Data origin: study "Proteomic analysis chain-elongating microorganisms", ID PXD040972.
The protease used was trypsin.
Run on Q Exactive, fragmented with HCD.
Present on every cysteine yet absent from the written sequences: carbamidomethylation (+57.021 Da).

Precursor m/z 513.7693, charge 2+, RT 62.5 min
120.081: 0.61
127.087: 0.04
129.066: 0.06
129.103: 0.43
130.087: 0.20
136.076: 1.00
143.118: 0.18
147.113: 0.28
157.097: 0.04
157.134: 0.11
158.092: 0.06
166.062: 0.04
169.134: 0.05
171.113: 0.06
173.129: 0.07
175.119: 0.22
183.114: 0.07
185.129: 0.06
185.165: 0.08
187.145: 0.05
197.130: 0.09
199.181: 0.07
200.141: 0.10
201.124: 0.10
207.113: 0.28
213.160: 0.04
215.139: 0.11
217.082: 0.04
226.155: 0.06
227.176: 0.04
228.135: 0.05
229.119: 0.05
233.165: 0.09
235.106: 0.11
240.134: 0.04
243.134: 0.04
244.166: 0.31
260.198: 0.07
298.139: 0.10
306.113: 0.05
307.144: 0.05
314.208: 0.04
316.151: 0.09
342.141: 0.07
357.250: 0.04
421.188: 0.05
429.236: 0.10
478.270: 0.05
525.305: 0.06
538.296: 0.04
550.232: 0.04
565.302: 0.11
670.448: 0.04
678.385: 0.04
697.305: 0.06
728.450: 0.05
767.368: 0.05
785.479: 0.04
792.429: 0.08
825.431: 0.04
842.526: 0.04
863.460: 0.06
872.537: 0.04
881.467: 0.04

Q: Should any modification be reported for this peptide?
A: No, none.

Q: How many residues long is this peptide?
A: 9 residues long.

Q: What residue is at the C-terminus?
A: It is lysine (K).

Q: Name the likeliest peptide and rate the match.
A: YANLSSMLK
Est. probability: 99%

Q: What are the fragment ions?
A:
y1-H2O: 129.103
y1-NH3: 130.087
Imm-Y: 136.076
y1: 147.113
a2: 207.113
b2: 235.106
y2: 260.198
internal-SSM: 306.113
y4: 478.270
y5: 565.302
y6: 678.385
y7: 792.429
y8: 863.460

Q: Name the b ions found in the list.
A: b2.

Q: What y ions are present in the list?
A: y1, y2, y4, y5, y6, y7 and y8.

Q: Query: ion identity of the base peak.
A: Peak m/z 136.076 -> Imm-Y: the immonium ion of tyrosine.